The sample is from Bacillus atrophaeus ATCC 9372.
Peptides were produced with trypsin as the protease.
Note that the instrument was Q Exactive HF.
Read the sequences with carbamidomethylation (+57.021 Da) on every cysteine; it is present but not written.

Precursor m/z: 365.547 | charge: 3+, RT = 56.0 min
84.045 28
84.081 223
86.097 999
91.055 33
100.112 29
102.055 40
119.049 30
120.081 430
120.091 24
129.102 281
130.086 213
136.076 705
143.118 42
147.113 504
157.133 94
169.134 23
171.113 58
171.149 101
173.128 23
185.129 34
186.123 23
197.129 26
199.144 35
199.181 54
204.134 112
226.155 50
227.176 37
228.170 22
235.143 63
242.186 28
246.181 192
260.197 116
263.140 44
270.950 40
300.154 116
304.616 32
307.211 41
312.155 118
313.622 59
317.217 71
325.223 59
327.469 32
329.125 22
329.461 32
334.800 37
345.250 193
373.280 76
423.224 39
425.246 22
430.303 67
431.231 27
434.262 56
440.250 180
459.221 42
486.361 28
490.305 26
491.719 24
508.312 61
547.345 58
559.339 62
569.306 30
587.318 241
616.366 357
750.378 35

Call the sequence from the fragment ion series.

Converting the precursor at m/z 365.547 (3+) to neutral mass gives 1093.619 Da.

Beginning at water plus a proton (19.018), read the y ions from the C-terminus:
y1 147.113: +128.095 = K
y2 246.181: +99.068 = V
y3 345.250: +99.069 = V
y4 508.312: +163.062 = Y
From: last y ion; to: whole peptide (MH+); difference: 586.31 = a gap, left open

b ions, from the N-terminus, starting at a proton (1.007):
b2 226.155: +225.148 = a gap that may be K + P (this step gives no order)
b3 325.223: +99.068 = V
b4 440.250: +115.027 = D
b5 587.318: +147.068 = F
b6 750.378: +163.060 = Y
Last b -> MH+ - H2O (whole peptide): 326.24 = a gap, left open

Reading, N- to C-terminus: [225.148]VDFYVVK (unresolved stretches are given as masses).

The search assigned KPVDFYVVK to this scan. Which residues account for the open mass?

KP accounts for the 225.148 gap (calc. 225.148).
Peptide mass: 1093.617 Da (calculated).

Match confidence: 0.99
Labelled peaks:
* 84.081 = Imm-K-NH3
* 120.081 = Imm-F
* 129.102 = y1-H2O
* 130.086 = y1-NH3
* 136.076 = Imm-Y
* 147.113 = y1
* 169.134 = internal PV-CO
* 171.149 = internal VV-CO
* 173.128 = y3++
* 197.129 = internal PV
* 199.144 = internal VV
* 226.155 = b2
* 228.170 = y2-H2O
* 235.143 = internal YV-CO
* 246.181 = y2
* 263.140 = internal YV
* 307.211 = b3-H2O
* 312.155 = internal PVD
* 325.223 = b3
* 345.250 = y3
* 423.224 = b4-NH3
* 440.250 = b4
* 459.221 = internal PVDF
* 490.305 = y4-H2O
* 508.312 = y4
* 569.306 = b5-H2O
* 587.318 = b5
* 750.378 = b6
Probably mixed in: LGELLGK/2 at m/z 365.23, with b2 171.113, y2 204.134, b3 300.154, y3 317.217, y4 430.303, y6 616.366